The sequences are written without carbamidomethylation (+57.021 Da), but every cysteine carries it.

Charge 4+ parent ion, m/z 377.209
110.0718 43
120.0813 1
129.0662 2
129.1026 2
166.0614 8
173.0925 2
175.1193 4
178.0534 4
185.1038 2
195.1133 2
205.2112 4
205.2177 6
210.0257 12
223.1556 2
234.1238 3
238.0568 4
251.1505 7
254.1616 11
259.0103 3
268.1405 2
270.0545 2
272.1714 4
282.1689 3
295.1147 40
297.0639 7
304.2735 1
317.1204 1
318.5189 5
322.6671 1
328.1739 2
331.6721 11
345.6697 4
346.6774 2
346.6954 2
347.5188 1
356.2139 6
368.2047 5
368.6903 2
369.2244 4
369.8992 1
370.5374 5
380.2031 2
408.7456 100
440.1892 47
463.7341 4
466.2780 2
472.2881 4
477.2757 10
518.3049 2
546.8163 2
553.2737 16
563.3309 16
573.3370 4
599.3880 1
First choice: [-17.0265]-QRGDIHPRPPPPR
Conf.: 99%
Formula: C66H104N24O17
Cleavages seen: 9 of 12
Taxon: Homo sapiens
Observed mass: 1504.807 Da
What each peak is: H immonium = 110.0718; y1 = 175.1193; internal PP = 195.1133; internal IH-CO = 223.1556; internal IH = 251.1505; y2-H2O = 254.1616; b2 = 268.1405; y2 = 272.1714; y5(2+) = 282.1689; y8(3+) = 318.5189; b6(2+) = 345.6697; b9(3+) = 347.5188; y9(3+) = 356.2139; y3 = 369.2244; y7(2+) = 408.7456; b4 = 440.1892; b8-NH3(2+) = 463.7341; y4 = 466.2780; y8(2+) = 477.2757; b5 = 553.2737; y5 = 563.3309

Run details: Source species: Homo sapiens. Sample details: strain: U2OS; material: cells; method: Q Exactive HF; fraction: F5. The proteins were cleaved with trypsin. The method of fragmentation was HCD.